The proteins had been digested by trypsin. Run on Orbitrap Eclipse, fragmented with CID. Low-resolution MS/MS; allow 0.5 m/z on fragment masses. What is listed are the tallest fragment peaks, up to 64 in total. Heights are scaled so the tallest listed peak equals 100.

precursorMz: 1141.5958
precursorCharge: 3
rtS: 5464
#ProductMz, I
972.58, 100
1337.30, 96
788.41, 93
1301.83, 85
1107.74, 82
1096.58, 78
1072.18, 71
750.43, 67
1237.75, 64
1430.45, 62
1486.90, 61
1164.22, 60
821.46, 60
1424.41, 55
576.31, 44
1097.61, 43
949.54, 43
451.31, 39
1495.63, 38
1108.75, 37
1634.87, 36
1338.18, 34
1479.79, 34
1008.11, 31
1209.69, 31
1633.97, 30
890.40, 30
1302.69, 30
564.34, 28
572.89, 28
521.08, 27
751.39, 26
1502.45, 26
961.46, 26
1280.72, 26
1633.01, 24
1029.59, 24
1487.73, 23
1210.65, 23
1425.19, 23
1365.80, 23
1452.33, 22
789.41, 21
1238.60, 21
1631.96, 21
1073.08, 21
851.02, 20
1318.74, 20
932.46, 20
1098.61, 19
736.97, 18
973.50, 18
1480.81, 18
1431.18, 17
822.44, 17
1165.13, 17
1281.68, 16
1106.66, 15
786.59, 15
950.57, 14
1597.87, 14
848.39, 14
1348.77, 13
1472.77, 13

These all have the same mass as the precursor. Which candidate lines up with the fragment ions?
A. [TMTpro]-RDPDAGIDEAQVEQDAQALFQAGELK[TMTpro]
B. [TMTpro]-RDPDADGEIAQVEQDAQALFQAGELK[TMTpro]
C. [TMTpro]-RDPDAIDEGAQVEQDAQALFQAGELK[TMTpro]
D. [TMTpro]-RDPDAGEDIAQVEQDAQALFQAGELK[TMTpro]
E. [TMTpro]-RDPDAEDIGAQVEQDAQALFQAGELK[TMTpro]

Answer: A
Matched b and y ion counts: 29 for A, 27 for B, 27 for C, 27 for D and 27 for E.

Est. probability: 99%
Explained peaks:
b15^2 972.58
b22^2 1337.30
b4 788.41
b21^2 1301.83
b18^2 1107.74
y7 1096.58
b17^2 1072.18
y4 750.43
b20^2 1237.75
b24^2 1430.45
b25^2 1486.90
b19^2 1164.22
y5 821.46
y24^2 1424.41
b2 576.31
y7 iso1 1097.61
y6 949.54
y1 451.31
y11 1479.79
b16^2 1008.11
y8 1209.69
y2 564.34
b8^2 572.89
y4 iso1 751.39
y9 1280.72
b7 1029.59
y8 iso1 1210.65
b23^2 1365.80
b4 iso1 789.41
b13^2 851.02
y6-NH3 932.46
b11^2 736.97
y11 iso1 1480.81
y5 iso1 822.44
y9 iso1 1281.68
b12^2 786.59
y6 iso1 950.57
b11 or y25-H2O^2 1472.77